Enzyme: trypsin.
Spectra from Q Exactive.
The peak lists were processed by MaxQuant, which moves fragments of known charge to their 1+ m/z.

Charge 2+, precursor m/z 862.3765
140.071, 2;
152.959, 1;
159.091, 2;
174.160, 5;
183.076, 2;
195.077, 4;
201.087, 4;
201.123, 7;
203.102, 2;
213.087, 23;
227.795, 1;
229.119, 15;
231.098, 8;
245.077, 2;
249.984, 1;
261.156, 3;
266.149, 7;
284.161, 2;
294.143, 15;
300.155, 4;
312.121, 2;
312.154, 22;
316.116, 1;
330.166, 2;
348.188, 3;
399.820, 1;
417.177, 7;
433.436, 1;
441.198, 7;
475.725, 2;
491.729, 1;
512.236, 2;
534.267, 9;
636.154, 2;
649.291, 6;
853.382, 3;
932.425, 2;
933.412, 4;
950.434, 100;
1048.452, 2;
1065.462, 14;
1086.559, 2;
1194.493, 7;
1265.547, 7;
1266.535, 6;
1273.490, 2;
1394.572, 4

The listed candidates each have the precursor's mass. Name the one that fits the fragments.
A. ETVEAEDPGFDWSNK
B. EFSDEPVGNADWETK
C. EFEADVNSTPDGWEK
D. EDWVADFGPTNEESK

ETVEAEDPGFDWSNK, choice A. Totals of matched b and y ions: 13 for A, 0 for B, 0 for C and 1 for D.

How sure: 0.99
Explained peaks: 159.09 (imm(W)) | 183.08 (int. EA-H2O) | 201.09 (int. EA) | 201.12 (int. TV) | 203.10 (a2) | 213.09 (b2-H2O) | 229.12 (int. VE) | 231.10 (b2) | 245.08 (int. ED) | 261.16 (y2) | 300.16 (int. VEA) | 312.15 (b3-H2O) | 316.12 (int. AED) | 330.17 (b3) | 348.19 (y3) | 417.18 (int. DPGF) | 441.20 (b4-H2O) | 475.73 (y8++) | 512.24 (b5-H2O) | 534.27 (y4) | 649.29 (y5) | 853.38 (y7) | 932.43 (y8-H2O) | 933.41 (y8-NH3) | 950.43 (y8) | 1065.46 (y9) | 1194.49 (y10) | 1265.55 (y11) | 1394.57 (y12)